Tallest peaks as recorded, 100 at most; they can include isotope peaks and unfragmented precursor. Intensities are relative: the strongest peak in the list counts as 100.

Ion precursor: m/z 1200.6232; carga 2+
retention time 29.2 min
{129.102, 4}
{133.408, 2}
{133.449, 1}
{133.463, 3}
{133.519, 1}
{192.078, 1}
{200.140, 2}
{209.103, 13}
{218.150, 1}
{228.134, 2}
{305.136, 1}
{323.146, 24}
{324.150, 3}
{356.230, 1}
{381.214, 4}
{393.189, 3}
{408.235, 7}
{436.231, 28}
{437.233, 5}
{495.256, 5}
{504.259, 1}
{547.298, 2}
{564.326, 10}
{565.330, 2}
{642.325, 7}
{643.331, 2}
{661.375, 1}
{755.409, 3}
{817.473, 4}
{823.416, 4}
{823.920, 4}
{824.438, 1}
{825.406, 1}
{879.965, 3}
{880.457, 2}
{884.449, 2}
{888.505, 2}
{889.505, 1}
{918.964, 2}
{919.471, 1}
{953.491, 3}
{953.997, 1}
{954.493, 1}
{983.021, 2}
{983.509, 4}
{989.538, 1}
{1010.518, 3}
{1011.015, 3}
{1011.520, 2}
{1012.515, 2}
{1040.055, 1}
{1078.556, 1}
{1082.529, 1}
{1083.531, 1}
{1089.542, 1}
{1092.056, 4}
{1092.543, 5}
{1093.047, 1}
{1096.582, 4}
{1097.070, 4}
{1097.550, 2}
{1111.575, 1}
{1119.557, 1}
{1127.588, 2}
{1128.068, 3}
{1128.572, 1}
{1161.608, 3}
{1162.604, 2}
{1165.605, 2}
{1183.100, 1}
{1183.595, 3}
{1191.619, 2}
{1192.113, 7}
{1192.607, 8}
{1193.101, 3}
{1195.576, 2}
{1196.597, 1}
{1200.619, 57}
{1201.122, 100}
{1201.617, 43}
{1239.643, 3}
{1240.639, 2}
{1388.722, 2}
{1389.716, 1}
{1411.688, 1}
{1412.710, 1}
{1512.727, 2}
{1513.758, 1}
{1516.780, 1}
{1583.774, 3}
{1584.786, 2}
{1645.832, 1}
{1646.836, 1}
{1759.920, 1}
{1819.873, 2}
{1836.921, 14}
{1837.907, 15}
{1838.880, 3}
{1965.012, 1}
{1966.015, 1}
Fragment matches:
218.150 → y2 +AK
381.214 → y3 +Y
495.256 → y4 +N
642.325 → y5 +F
755.409 → y6 +I
884.449 → y7 +E
1012.515 → y8 +Q
1111.575 → y9 +V
1239.643 → y10 +Q
1411.688 → y12 +GD
1512.727 → y13 +T
1583.774 → y14 +A
1836.921 → y17 +PGV
918.964 → y17^2
1965.012 → y18 +K
983.021 → y18^2
1096.582 → y20^2 +NI
209.103 → b2 +AH
323.146 → b3 +N
436.231 → b4 +I
564.326 → b5 +K
661.375 → b6 +P
817.473 → b8 +GV
888.505 → b9 +A
989.538 → b10 +T
1161.608 → b12 +GD
1388.722 → b14 +QV
1516.780 → b15 +Q
1645.832 → b16 +E
823.416 → b16^2
879.965 → b17^2 +I
953.491 → b18^2 +F
1010.518 → b19^2 +N
1092.056 → b20^2 +Y
1127.588 → b21^2 +A
129.102 → y1-H2O
200.140 → y2-H2O
1819.873 → y17-NH3
305.136 → b3-H2O
547.298 → b5-NH3
1083.531 → b20-NH3^2
408.235 → a4
1191.619 → prec-H2O^2
1192.113 → prec-NH3^2
1200.619 → prec^2
228.134 → NI internal
356.230 → NIK internal
324.150 → b3 13C
437.233 → b4 13C
565.330 → b5 13C
643.331 → y5 13C
823.920 → b16^2 13C
889.505 → b9 13C
919.471 → y17^2 13C
953.997 → b18^2 13C
954.493 → b18^2 13C2
1011.015 → b19^2 13C
1011.520 → b19^2 13C2
1162.604 → b12 13C
1192.607 → prec-NH3^2 13C
1193.101 → prec-NH3^2 13C2
1201.122 → prec^2 13C
1201.617 → prec^2 13C2
1240.639 → y10 13C
1389.716 → b14 13C
1584.786 → y14 13C
1646.836 → b16 13C
1966.015 → y18 13C
ID: AHNIKPGVATGDQVQEIFNYAK
How sure: 0.99
Modified residues: none; Chemical formula: C107H166N30O33; Error: +3.5 ppm; Intensity explained: 86%; Cleavages seen: 18 of 21; Protein: Fructose-bisphosphate aldolase (Celly_0650, F0RB83); Location: 2-23; Species: Cellulophaga lytica; Neutral mass: 2399.232 Da; Residues whose order the peaks leave open: A1-H2, G7-V8, G11-D12

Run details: Species listed for the study: Cellulophaga lytica and Pseudosulfitobacter pseudonitzschiae. Sample conditions: material: cells from agar colonies; medium: RMAR agar (1.2% agar). Proteins were cut into peptides with trypsin. MS instrument: Orbitrap Exploris 480 | fragmentation: HCD.